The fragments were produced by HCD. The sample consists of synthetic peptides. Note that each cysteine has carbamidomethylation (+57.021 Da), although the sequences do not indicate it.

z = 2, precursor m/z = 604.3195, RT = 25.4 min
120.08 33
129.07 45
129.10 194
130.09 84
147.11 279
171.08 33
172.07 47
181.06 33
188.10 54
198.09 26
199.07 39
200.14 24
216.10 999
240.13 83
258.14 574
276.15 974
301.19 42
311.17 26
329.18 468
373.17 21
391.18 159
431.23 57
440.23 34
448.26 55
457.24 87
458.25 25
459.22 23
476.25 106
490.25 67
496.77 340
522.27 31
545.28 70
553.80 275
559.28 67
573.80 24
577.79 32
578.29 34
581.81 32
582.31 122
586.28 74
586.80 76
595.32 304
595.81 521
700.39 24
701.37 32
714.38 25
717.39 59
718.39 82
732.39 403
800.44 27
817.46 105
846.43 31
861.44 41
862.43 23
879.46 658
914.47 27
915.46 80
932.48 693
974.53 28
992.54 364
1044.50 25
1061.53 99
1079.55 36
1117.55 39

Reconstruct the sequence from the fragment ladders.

The precursor m/z of 604.3195 at charge 2+ translates to a neutral mass of 1206.624 Da.

Here is the y series, read from the C-terminus and starting from water plus a proton (19.018):
y1 147.11: +128.09 = K
y2 276.15: +129.04 = E
y3 391.18: +115.03 = D
y4 490.25: +99.07 = V
y6 732.39: +242.14 = perhaps E + L/I, or K + N (order unknown)
y7 879.46: +147.07 = F
y8 992.54: +113.08 = L/I
Taking the last y ion from MH+ leaves 215.09 = perhaps N + T, or Q + S (order unknown)

b-ion ladder, read starting at the N-terminus, from a single proton (1.007):
b2 216.10: +215.09 = perhaps N + T, or Q + S (order unknown)
b3 329.18: +113.08 = L/I
b4 476.25: +147.07 = F
b6 718.39: +242.14 = perhaps E + L/I, or K + N (order unknown)
b7 817.46: +99.07 = V
b8 932.48: +115.02 = D
b9 1061.53: +129.05 = E
Subtract the last b ion from the whole peptide (MH+, less water): 128.09 = K

These steps get as far as [215.09 Da]LF[242.14 Da]VDEK, leaving the gaps open. L stands for leucine or isoleucine, which have the same mass.

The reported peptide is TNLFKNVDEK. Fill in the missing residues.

215.09: TN, 215.091 by calculation
242.14: KN, 242.138 by calculation
Total: 1206.624 Da calculated, 1206.624 Da from the precursor.

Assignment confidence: very strong, 99%
Fragment matches:
F immonium	120.08
y1-H2O	129.10
y1-NH3	130.09
y1	147.11
a2	188.10
b2-H2O	198.09
b2-NH3	199.07
b2	216.10
y2-H2O	258.14
y2	276.15
a3	301.19
b3-H2O	311.17
b3	329.18
y3-H2O	373.17
y3	391.18
y7-H2O 2+	431.23
y7 2+	440.23
a4	448.26
int. KNVD	457.24
b4-NH3	459.22
b4	476.25
y4	490.25
y8 2+	496.77
y9-NH3 2+	545.28
y9 2+	553.80
y5-H2O	586.28
precursor-H2O 2+	595.32
precursor-NH3 2+	595.81
b6-NH3	701.37
y6-H2O	714.38
b6	718.39
y6	732.39
b7	817.46
y7-H2O	861.44
y7-NH3	862.43
y7	879.46
b8-H2O	914.47
b8-NH3	915.46
b8	932.48
y8-H2O	974.53
y8	992.54
b9-NH3	1044.50
b9	1061.53